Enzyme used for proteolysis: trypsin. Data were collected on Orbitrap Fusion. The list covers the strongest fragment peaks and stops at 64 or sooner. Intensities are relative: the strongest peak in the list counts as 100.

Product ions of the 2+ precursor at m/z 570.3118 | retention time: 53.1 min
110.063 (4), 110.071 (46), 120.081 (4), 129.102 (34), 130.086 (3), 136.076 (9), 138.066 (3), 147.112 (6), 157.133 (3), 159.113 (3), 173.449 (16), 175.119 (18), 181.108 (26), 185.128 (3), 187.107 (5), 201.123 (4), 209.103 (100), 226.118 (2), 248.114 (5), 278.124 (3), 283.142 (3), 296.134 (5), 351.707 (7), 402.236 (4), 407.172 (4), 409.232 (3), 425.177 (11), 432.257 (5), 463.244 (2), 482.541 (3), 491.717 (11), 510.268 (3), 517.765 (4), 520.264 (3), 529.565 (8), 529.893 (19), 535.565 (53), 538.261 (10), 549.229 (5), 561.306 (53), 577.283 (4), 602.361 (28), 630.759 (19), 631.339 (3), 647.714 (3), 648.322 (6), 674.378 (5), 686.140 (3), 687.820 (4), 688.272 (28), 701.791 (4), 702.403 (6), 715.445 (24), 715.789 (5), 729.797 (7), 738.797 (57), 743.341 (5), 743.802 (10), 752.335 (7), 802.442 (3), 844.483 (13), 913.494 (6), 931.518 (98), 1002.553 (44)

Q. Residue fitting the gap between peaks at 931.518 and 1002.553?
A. The gap comes to 71.035. The residue that fits is alanine (A), residue mass 71.037.

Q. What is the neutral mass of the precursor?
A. It is 1138.609 Da, since (m/z − 1.00728) × 2 gives that value.

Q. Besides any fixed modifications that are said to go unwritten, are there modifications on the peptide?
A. No.

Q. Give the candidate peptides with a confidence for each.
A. HASEIGISAVR
Confidence in the match: secure, 99%
Lower-ranked matches: -

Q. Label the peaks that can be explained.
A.
  110.071 immonium H
  175.119 y1
  181.108 a2
  201.123 internal IS
  209.103 b2
  278.124 b3-18
  296.134 b3
  425.177 b4
  432.257 y4
  510.268 a5
  538.261 b5
  561.306 prec-18^2
  602.361 y6
  715.445 y7
  844.483 y8
  931.518 y9
  1002.553 y10

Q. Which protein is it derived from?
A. 4-hydroxy-tetrahydrodipicolinate reductase (dapB, A0ABV1DAP6, Enterocloster hominis), residues 184 to 194.

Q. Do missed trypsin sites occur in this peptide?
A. There are none.

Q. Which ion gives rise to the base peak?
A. The ion observed at m/z 209.103 is b2. It represents the first 2 residues (HA), charge 1+.